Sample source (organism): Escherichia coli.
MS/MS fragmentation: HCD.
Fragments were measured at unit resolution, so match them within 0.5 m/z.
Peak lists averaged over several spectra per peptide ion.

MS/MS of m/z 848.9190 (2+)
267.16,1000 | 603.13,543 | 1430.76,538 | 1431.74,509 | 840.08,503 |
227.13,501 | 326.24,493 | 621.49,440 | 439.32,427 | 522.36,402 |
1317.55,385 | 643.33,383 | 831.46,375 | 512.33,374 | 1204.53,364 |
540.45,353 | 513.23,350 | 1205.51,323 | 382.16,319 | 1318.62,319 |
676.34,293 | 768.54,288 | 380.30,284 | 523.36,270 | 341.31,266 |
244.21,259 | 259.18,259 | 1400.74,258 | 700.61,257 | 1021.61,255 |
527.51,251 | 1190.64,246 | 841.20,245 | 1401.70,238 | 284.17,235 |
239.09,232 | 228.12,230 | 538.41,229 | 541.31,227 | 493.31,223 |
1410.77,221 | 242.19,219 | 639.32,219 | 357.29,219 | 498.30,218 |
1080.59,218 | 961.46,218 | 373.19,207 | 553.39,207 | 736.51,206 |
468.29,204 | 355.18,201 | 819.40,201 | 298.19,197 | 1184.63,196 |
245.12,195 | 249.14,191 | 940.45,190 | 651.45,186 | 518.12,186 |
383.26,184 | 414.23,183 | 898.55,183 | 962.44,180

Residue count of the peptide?
14 residues in total.

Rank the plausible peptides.
HEDMYTAINEL(+6.02)INK
Confidence: very strong, 98%
Competing matches: none in contention

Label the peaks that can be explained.
b2 = 267.16, y12 = 1430.76, y12 isotope = 1431.74, precursor-H2O^2 = 840.08, b10 = 1204.53, b10 isotope = 1205.51, b3 = 382.16, b5 = 676.34, y2-NH3 = 244.21, y9 = 1021.61, a2 = 239.09, b9^2 = 538.41, y4 = 493.31, y3-NH3 = 357.29, b8 = 961.46, y6 = 736.51, y10 = 1184.63, b2-H2O = 249.14

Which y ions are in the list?
y4, y6, y9, y10 and y12.

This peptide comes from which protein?
Ribosome-associated inhibitor A (raiA, P0AD49), residues 67 to 80.